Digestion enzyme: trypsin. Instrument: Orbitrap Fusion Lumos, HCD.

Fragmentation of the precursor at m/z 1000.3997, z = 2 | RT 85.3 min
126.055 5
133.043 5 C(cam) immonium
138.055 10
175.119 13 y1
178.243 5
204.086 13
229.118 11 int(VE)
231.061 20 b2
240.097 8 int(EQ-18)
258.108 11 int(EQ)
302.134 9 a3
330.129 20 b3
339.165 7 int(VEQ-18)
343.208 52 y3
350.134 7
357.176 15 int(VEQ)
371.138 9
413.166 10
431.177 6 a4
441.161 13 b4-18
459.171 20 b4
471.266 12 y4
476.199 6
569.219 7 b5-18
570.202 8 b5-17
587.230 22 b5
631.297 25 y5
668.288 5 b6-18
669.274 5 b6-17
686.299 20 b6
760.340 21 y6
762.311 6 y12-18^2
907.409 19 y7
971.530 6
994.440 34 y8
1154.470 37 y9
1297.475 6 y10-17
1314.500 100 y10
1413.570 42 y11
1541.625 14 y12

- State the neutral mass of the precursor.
  1998.785 Da, found by subtracting 1.00728 from the m/z and multiplying the difference by 2.

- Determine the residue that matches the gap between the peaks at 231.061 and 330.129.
  The gap comes to 99.068. The residue that fits is valine (V), residue mass 99.068.

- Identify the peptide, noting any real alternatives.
  N(deam)N(deam)VEQVC(cam)C(cam)SFEC(cam)QPAR
Posterior probability: 99%

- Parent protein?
  Collagen alpha-1(VI) chain (COL6A1, P12109), residues 241 to 256.